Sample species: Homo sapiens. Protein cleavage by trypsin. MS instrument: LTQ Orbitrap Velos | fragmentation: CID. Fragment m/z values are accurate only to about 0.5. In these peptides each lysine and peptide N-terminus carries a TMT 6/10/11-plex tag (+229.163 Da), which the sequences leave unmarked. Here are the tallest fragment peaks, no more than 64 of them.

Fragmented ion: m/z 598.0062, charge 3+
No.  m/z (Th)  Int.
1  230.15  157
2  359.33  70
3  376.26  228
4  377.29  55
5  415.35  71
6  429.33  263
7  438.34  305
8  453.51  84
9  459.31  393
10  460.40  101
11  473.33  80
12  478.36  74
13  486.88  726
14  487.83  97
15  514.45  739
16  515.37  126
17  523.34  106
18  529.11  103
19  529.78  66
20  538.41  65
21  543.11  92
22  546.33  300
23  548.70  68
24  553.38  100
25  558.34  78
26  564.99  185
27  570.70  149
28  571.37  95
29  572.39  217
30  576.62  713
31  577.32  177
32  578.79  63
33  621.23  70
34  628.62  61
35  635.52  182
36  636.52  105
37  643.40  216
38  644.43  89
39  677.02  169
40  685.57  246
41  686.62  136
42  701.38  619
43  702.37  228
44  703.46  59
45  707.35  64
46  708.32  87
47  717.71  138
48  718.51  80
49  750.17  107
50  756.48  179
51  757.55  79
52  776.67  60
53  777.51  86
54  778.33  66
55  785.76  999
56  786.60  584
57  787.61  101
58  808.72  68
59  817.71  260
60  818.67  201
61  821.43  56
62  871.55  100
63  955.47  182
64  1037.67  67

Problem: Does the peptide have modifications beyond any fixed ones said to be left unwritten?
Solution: Yes, it bears oxidation on M10.

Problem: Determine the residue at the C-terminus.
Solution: Lysine (K)

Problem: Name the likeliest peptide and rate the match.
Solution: ENLDRDIALM(ox)K - 99%

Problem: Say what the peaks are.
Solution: y1 376.26, y1 isotope 377.29, b5 2+ 429.33, y6-H2O 2+ 459.31, b2 473.33, b6 2+ 486.88, y2 523.34, y7 2+ 546.33, a3 558.34, b8 2+ 578.79, b9 2+ 635.52, b4 701.38, b4 isotope 702.37, y4 707.35, y10 2+ 717.71

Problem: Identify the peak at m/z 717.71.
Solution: m/z 717.71 is identified as y10 2+, representing the last 10 residues (NLDRDIALMK), charge 2+.

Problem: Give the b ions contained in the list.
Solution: b2, b4, b5, b6, b8 and b9.